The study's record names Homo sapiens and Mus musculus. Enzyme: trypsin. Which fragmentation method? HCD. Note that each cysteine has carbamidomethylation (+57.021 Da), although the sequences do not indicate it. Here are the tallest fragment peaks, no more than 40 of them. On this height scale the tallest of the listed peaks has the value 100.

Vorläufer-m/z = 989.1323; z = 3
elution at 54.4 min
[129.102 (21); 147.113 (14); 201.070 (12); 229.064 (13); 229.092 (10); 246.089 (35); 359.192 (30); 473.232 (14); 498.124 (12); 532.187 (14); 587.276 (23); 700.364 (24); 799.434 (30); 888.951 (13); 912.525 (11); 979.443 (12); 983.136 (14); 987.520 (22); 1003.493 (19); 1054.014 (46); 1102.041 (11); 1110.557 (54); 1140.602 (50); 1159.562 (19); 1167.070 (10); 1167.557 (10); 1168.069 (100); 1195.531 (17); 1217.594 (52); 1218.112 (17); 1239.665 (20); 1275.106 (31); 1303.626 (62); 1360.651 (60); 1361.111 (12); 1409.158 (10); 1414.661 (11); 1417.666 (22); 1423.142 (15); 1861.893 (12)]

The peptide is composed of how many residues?
The peptide has 27 residues.

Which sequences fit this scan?
MNNGDVDLTNDRYSMVGGNLVINNPDK
Confidence: very strong

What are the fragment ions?
y21^2 at 1168.069, y24^2 at 1303.626, y25^2 at 1360.651, y20^2 at 1110.557, y22^2 at 1217.594, y11 at 1140.602, y19^2 at 1054.014, b2 at 246.089, y23^2 at 1275.106, y3 at 359.192, y7 at 799.434, y6 at 700.364, y5 at 587.276, y26^2 at 1417.666, y1-H2O at 129.102, y12 at 1239.665, y18^2 at 1003.493, y21-NH3^2 at 1159.562, b5 at 532.187, y4 at 473.232, p-H2O^3 at 983.136, y1 at 147.113, b2-NH3 at 229.064, y16^2 at 888.951, y20-NH3^2 at 1102.041, y8 at 912.525, internal NN at 229.092, y26-NH3^2 at 1409.158